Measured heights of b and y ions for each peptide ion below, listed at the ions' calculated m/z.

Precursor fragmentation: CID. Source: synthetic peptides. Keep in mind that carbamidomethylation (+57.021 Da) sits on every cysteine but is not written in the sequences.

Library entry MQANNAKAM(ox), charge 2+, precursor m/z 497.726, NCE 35
166.05; 14 y1 | 237.09; 14 y2
260.11; 63 b2 | 275.64; 2 y5^2
331.14; 11 b3 | 365.19; 18 y3
379.68; 4 b7^2 | 415.20; 21 b8^2
432.21; 12 y8^2 | 436.22; 11 y4
445.19; 13 b4 | 550.27; 9 y5
559.23; 20 b5 | 630.27; 8 b6
664.31; 68 y6 | 735.35; 100 y7
758.36; 10 b7 | 829.40; 18 b8
863.40; 3 y8

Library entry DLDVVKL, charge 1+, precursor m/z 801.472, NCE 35
229.12; 4 b2 | 260.20; 21 y2
344.15; 77 b3 | 359.27; 22 y3
443.21; 100 b4 | 458.33; 12 y4
542.28; 81 b5 | 573.36; 10 y5
670.38; 23 b6 | 686.44; 28 y6

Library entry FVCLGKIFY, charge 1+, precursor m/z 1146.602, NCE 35
407.17; 9 b3 | 520.26; 7 b4
570.33; 4 y4 | 577.28; 11 b5
627.35; 6 y5 | 705.38; 19 b6
740.43; 5 y6 | 818.46; 100 b7
900.46; 9 y7 | 965.53; 60 b8

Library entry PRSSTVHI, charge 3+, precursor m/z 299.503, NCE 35
127.58; 3 b2^2 | 132.10; 20 y1
171.10; 3 b3^2 | 184.62; 1 y3^2
214.62; 9 b4^2 | 235.14; 4 y4^2
254.16; 12 b2 | 265.14; 5 b5^2
269.16; 6 y2 | 278.66; 1 y5^2
322.17; 1 y6^2 | 341.19; 2 b3
368.23; 17 y3 | 383.20; 100 b7^2
400.22; 17 y7^2 | 428.23; 4 b4
469.28; 11 y4 | 529.27; 2 b5
628.34; 5 b6